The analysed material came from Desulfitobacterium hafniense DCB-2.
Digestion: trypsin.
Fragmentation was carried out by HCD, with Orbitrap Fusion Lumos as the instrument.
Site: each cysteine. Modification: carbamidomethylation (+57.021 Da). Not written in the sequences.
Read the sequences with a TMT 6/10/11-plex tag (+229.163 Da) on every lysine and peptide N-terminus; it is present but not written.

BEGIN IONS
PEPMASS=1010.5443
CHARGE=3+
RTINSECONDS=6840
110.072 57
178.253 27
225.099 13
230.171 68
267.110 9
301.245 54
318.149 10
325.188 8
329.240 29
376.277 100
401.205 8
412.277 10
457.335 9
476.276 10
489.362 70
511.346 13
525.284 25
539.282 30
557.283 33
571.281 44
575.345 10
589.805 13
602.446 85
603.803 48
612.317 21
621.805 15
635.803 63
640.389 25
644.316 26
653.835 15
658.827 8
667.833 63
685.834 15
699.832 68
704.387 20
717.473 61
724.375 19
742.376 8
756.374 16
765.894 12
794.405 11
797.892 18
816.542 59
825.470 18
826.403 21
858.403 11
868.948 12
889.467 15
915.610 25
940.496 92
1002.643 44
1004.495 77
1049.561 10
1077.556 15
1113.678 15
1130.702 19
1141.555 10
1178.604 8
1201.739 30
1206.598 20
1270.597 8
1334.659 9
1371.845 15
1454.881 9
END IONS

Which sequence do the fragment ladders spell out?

The 3+ precursor at m/z 1010.5443 corresponds to a neutral mass of 3028.611 Da.

y ladder (C-terminus first), start = water + proton (19.018):
y1 376.277: +357.259 = K(+229.16)
y2 489.362: +113.085 = L/I
y3 602.446: +113.084 = L/I
y4 717.473: +115.027 = D
y5 816.542: +99.069 = V
y6 915.610: +99.068 = V
y7 1002.643: +87.033 = S
y8 1130.702: +128.059 = Q
y9 1201.739: +71.037 = A
y11 1371.845: +170.106 = a gap consistent with A + V, or G + L/I
MH+ - last y ion: 1657.77 = residues left unassigned

b series, read from the N-terminus, beginning at a proton (1.007):
b1 329.240: +328.233 = V with the terminal +229.16
b2 476.276: +147.036 = M(+15.99)
b3 575.345: +99.069 = V
b4 704.387: +129.042 = E
b6 889.467: +185.080 = a gap consistent with A + N, or G + Q
b7 1004.495: +115.028 = D
b8 1141.555: +137.060 = H
b9 1270.597: +129.042 = E

Given the precursor mass, the b ion at 1270.597 and the y ion at 1371.845 break bonds that are 388.18 apart: residues left unassigned

Partial sequence: VM[Oxidation]VE<gap 185.080>DHE<gap 388.18><gap 170.106>AQSVVDLLK. L = Leu or Ile.

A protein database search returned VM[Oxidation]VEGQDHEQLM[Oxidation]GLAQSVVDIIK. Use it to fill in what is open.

- GQ: calculated 185.080, observed 185.080
- QLM[Oxidation]: calculated 388.178, observed 388.18
- GL: calculated 170.106, observed 170.106
The whole peptide comes to 3028.598 Da, against 3028.611 measured.

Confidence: 0.99
Fragment assignments: 376.277 is y1, 489.362 is y2, 602.446 is y3, 717.473 is y4, 816.542 is y5, 915.610 is y6, 1002.643 is y7, 1130.702 is y8, 1201.739 is y9, 1371.845 is y11, 329.240 is b1, 476.276 is b2, 575.345 is b3, 704.387 is b4, 889.467 is b6, 1004.495 is b7, 1141.555 is b8, 571.281 is b8++, 1270.597 is b9, 635.803 is b9++, 699.832 is b10++, 756.374 is b11++, 858.403 is b13++, 1113.678 is y8-NH3, 1454.881 is y12-CH4SO, 412.277 is b2-CH4SO, 511.346 is b3-CH4SO, 640.389 is b4-CH4SO, 825.470 is b6-CH4SO, 940.496 is b7-CH4SO, 1077.556 is b8-CH4SO, 1206.598 is b9-CH4SO, 1334.659 is b10-CH4SO, 301.245 is a1, 267.110 is HE internal, 318.149 is LM[Oxidation]G internal, 401.205 is SVVD internal, 110.072 is immonium H, 230.171 is intact tag